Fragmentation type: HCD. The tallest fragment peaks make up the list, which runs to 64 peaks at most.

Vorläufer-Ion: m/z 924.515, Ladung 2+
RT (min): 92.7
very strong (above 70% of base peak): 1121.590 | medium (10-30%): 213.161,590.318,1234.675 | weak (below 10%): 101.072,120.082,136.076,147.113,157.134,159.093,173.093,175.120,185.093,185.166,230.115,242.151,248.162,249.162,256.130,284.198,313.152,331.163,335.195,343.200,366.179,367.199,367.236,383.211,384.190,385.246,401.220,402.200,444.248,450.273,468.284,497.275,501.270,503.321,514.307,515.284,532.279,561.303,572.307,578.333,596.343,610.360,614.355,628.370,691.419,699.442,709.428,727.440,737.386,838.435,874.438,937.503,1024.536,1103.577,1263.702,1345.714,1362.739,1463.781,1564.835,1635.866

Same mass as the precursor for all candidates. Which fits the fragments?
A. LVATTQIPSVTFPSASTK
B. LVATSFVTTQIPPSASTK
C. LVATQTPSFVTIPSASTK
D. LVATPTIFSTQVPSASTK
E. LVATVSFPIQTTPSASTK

Candidate A.

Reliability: near certain
Matched peaks: 1121.590 (y(11)) | 590.318 (y(6)) | 1234.675 (y(12)) | 213.161 (b(2)) | 838.435 (y(8)) | 727.440 (b(7)) | 614.355 (b(6)) | 185.166 (a(2)) | 596.343 (b(6)-H2O) | 737.386 (y(7)) | 230.115 (internal-TQ) | 284.198 (b(3)) | 1362.739 (y(13)) | 468.284 (b(5)-H2O) | 1463.781 (y(14)) | 1103.577 (y(11)-H2O) | 385.246 (b(4)) | 402.200 (internal-ATTQ) | 709.428 (b(7)-H2O) | 331.163 (internal-TTQ) | 313.152 (internal-TTQ-H2O) | 444.248 (internal-TTQI) | 343.200 (internal-TQI) | 185.093 (internal-PS) | 256.130 (internal-PSA) | 1024.536 (y(10)) | 1345.714 (y(13)-NH3) | 173.093 (internal-AT) | 101.072 (immonium Q) | 367.236 (b(4)-H2O) | 242.151 (internal-QI) | 561.303 (y(11)^2) | 1564.835 (y(15)) | 335.195 (y(3)) | 532.279 (internal-PSVTF) | 120.082 (immonium F) | 572.307 (y(6)-H2O) | 147.113 (y(1)) | 1635.866 (y(16)) | 248.162 (y(2)) | 937.503 (y(9)) | 699.442 (a(7))